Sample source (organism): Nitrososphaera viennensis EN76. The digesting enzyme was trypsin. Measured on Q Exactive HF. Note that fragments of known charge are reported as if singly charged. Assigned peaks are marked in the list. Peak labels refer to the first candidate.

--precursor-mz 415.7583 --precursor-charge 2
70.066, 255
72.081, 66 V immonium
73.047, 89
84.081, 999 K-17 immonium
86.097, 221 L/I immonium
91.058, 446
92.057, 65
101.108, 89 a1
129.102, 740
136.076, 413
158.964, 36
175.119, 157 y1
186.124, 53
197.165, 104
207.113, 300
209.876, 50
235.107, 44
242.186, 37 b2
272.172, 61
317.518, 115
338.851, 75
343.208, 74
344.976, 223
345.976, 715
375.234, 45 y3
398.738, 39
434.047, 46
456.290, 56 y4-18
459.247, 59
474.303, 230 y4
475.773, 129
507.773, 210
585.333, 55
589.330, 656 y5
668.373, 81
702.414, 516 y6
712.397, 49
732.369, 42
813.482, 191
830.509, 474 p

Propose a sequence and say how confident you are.
#1 KLDVTVR | 0.99

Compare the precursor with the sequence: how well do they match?
We calculate m/z 415.7584, so the error is -0.1 ppm.

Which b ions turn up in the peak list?
b2.